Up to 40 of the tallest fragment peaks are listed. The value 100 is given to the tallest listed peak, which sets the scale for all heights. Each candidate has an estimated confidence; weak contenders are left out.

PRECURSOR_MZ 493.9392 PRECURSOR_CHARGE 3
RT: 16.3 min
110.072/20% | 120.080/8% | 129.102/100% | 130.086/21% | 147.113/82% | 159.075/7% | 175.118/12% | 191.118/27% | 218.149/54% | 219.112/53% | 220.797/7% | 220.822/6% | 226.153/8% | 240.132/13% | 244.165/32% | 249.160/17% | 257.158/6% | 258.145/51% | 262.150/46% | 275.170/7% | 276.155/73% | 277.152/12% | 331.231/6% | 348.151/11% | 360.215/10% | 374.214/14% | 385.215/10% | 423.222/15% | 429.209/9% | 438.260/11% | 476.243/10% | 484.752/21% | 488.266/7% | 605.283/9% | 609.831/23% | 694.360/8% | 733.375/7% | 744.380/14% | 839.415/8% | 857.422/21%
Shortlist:
1. RLDKPHKDLDSR (secure)
Modified residues: none
Formula: C62H106N22O20
Error: +0.3 ppm
Share of listed intensity explained: 18%
Backbone bonds with an ion: 6 of 11
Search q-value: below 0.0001
Protein: Zinc finger MYM-type protein 4 (ZMYM4, Q5VZL5)
Protein positions: 182-193
Protein's organism: Homo sapiens
Measured neutral mass: 1478.796 Da
Explained peaks:
* 175.118 = y1 +R
* 262.150 = y2 +S
* 605.283 = y5 +DLD
* 733.375 = y6 +K
* 385.215 = b3 +RLD
* 257.158 = b4^2 +K
* 374.214 = b6^2 +PH
* 438.260 = b7^2 +K
* 609.831 = b10^2 +DLD
* 110.072 = imm. H

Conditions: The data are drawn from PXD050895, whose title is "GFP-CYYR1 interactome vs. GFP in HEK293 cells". The sample was sourced from Homo sapiens. Sample details: strain: HEK293; material: cell lysate; extract: GFP-Trap affinity pull-down. Protein cleavage by trypsin. Note that the data were acquired on Q Exactive HF-X with HCD fragmentation.